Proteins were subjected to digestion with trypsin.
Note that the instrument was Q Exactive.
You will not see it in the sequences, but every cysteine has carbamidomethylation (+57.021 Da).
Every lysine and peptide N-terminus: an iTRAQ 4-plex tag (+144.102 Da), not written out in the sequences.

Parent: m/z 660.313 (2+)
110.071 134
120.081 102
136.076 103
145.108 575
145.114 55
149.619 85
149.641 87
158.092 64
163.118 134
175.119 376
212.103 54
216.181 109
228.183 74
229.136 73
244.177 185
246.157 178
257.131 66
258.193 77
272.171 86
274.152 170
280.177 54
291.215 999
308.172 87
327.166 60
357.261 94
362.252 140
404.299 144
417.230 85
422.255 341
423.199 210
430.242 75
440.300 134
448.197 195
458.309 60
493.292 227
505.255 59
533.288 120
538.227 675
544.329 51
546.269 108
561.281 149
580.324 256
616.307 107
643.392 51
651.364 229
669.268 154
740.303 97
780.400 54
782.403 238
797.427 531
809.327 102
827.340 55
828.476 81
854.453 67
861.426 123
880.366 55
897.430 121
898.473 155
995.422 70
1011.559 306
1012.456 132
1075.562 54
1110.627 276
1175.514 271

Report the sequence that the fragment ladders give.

For the precursor at m/z 660.313 in charge state 2+, the neutral mass is 1318.611 Da.

y series read C-terminus first; origin at water plus a proton (19.018):
y1 291.215: +272.197 = K(+144.10)
y2 422.255: +131.040 = M
y3 493.292: +71.037 = A
y4 580.324: +87.032 = S
y5 651.364: +71.040 = A
y6 782.403: +131.039 = M
y7 897.430: +115.027 = D
y8 1012.456: +115.026 = D
How far from the last y ion to MH+? 307.16 = Y with the terminal +144.10

Reading from the N-terminal end, the b series starts at a proton (1.007):
b1 308.172: +307.165 = Y with the terminal +144.10
b2 423.199: +115.027 = D
b3 538.227: +115.028 = D
b4 669.268: +131.041 = M
b5 740.303: +71.035 = A
b6 827.340: +87.037 = S
Taking water and the last b ion from MH+ leaves 474.27 = residues left unassigned

Peptide match YDDMASAMK; calc. mass 1318.614 Da.

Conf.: confident, 99%
Assigned peaks: 136.076: immonium Y, 145.108: tag ion, 280.177: a1, 291.215: y1, 308.172: b1, 422.255: y2, 423.199: b2, 493.292: y3, 538.227: b3, 580.324: y4, 651.364: y5, 669.268: b4, 740.303: b5, 782.403: y6, 809.327: b6-H2O, 827.340: b6, 880.366: b7-H2O, 897.430: y7, 995.422: y8-NH3, 1012.456: y8